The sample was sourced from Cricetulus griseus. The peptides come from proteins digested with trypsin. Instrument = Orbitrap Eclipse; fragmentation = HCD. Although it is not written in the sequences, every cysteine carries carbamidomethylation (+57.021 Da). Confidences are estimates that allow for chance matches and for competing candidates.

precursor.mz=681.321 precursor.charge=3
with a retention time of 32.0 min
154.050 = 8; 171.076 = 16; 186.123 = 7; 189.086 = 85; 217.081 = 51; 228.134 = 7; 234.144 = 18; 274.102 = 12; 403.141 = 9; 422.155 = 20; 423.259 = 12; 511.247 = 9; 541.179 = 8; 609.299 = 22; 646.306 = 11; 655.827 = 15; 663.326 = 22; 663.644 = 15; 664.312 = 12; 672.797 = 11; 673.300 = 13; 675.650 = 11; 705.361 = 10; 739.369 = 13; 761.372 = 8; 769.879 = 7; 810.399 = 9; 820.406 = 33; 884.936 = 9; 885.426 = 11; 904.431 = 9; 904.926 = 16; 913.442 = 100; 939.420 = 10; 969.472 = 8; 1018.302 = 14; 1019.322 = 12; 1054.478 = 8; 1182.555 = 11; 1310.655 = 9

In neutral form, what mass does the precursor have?
Mass (neutral) 2040.941 Da, computed as (m/z − 1.00728) × 3.

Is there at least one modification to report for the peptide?
Modifications to report: none.

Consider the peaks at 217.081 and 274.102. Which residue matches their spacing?
Observed 57.021, residue mass 57.021, matched to glycine (G).

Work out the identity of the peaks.
189.086	a2
217.081	b2
234.144	y2
274.102	b3
403.141	b4
511.247	y4
609.299	y16+++
655.827	y11++
675.650	precursor-NH3+++
705.361	y12++
739.369	y6
761.372	y13-NH3++
769.879	y13++
810.399	y7
820.406	y14++
884.936	y15++
904.431	y16-H2O++
904.926	b16++
913.442	y16++
939.420	b17-H2O++
1054.478	y9
1182.555	y10
1310.655	y11

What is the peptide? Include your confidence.
1. SEGETEVKKDEAVENYSK: secure